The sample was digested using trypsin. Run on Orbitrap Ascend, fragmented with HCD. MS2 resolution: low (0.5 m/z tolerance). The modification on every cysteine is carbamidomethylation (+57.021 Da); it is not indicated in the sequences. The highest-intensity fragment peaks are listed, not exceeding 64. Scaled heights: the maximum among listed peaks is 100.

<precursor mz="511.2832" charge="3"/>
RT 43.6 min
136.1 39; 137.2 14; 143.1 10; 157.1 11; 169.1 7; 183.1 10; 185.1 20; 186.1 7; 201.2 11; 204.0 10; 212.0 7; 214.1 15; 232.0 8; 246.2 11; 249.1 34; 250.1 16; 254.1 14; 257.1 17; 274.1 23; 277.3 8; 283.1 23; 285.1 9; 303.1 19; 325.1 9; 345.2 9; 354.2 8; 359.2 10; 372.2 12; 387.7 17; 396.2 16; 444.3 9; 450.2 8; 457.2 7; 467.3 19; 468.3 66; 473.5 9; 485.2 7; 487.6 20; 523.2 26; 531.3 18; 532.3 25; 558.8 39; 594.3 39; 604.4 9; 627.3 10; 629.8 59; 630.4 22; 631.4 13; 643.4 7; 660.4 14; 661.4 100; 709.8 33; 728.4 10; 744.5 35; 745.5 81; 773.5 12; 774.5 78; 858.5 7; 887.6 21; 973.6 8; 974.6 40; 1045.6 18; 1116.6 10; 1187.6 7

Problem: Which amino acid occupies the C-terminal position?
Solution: R, that is, arginine.

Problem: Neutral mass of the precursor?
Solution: Mass (neutral) 1530.828 Da, computed as (m/z − 1.00728) × 3.

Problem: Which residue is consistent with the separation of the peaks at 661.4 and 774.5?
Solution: Delta = 113.1; match: leucine or isoleucine (L/I) (residue mass 113.1).

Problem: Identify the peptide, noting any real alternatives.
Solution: LCAAAASILGK(+8)PADR(+10) - very strong

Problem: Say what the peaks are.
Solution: 185.1 (y1 +R(+10)), 468.3 (y4 +PAD), 604.4 (y5 +K(+8)), 661.4 (y6 +G), 774.5 (y7 +L), 387.7 (y7^2), 887.6 (y8 +I), 444.3 (y8^2), 974.6 (y9 +S), 1045.6 (y10 +A), 523.2 (y10^2), 1116.6 (y11 +A), 558.8 (y11^2), 1187.6 (y12 +A), 594.3 (y12^2), 629.8 (y13^2 +A), 709.8 (y14^2 +C), 274.1 (b2 +LC), 345.2 (b3 +A), 283.1 (y2-NH3), 354.2 (y3-NH3), 450.2 (y4-H2O), 643.4 (y6-H2O), 627.3 (b7-H2O), 246.2 (a2)

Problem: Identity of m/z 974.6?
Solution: m/z 974.6 corresponds to y9, i.e. the last 9 residues (SILGKPADR), charge 1+.

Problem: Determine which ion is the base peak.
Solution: The peak at m/z 661.4 comes from y6, that is, the last 6 residues (GKPADR), charge 1+.